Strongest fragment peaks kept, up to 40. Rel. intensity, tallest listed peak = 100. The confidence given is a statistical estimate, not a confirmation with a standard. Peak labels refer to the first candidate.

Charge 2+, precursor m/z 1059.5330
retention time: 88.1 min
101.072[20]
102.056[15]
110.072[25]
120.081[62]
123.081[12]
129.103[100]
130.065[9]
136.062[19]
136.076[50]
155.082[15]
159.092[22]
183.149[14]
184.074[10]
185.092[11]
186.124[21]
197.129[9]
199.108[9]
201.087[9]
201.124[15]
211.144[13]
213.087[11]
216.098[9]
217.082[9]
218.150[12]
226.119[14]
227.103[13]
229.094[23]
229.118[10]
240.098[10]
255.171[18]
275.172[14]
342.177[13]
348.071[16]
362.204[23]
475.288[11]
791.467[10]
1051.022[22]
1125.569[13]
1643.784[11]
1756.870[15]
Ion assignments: 218.15 is y_2, 275.17 is y_3, 362.20 is y_4, 475.29 is y_5, 229.09 is b_2, 342.18 is b_3, 1643.78 is b_15, 1756.87 is b_16, 201.12 is y_2-NH3, 1051.02 is precursor-NH3²⁺, 101.07 is imm. Q, 102.06 is imm. E
Candidates:
#1 NNLSADEVTRAMQNVLSGKA (highly likely, 90%)
Monoisotopic mass: 2117.0535 Da
Error: -1.0 ppm
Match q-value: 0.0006
Taxon: Mus musculus
Order not shown by the fragments: S4-V15, K19-A20

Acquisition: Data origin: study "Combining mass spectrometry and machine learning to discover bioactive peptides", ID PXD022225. The sample originates from Mus musculus. Experimental condition: material: brain; strain: C57BL/KS; genotype: Lepr db/+; health: lean control; time: age 15 weeks. Data were acquired on peptides that had not been treated with a protease. Peptide fragmentation: HCD.